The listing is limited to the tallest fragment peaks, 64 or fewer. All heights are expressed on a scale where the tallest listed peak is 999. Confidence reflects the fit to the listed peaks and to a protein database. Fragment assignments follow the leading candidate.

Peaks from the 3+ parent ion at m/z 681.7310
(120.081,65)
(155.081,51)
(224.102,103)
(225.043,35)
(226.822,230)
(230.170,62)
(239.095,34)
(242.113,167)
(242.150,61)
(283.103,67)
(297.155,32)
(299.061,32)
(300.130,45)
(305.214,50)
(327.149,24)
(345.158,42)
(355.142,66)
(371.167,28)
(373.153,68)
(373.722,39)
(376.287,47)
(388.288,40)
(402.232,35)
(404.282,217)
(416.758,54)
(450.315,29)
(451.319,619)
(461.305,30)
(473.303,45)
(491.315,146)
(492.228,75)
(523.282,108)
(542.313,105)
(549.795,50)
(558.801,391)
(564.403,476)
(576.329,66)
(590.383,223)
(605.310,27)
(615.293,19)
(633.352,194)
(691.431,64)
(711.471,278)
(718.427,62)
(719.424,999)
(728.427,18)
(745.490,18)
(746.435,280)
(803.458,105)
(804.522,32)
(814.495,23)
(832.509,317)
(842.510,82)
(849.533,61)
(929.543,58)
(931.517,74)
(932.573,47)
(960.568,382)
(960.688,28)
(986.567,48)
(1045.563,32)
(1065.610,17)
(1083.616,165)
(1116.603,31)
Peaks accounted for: 451.319 is y1 +K[TMTpro], 564.403 is y2 +L, 711.471 is y3 +F, 842.510 is y4 +M, 929.543 is y5 +S, 986.567 is y6 +G, 1083.616 is y7 +P, 542.313 is y7^2, 404.282 is b1 +[TMTpro]-V, 491.315 is b2 +S, 590.383 is b3 +V, 719.424 is b4 +E, 832.509 is b5 +I, 960.568 is b6 +Q, 1065.610 is y7-18, 473.303 is b2-18, 814.495 is b5-18, 376.287 is a1, 691.431 is a4, 932.573 is a6, 155.081 is internal PG, 224.102 is internal PGS-18, 242.113 is internal PGS, 242.150 is internal IQ, 373.153 is internal PGSM, 120.081 is imm(F), 305.214 is cleaved tag
Interpretation: [TMTpro]-VSVEIQPGSMFLK[TMTpro] (99%)
Calculated mass: 2042.1731 Da
Precursor mass error: -1.0 ppm
Share of listed intensity explained: 65%
Bonds covered: 12 of 12
Protein's organism: Bdellovibrio bacteriovorus
Residues the ladder does not order: none

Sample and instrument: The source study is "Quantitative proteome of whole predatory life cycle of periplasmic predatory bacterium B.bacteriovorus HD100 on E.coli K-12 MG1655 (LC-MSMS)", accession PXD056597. The sample under study is from Bdellovibrio bacteriovorus HD100. Sample details: strain: HD100 and K-12 MG1655; material: cell pellet; genotype: wild type; medium: Ca/HEPES buffer. The protease used was trypsin. Data acquired on Orbitrap Fusion Lumos.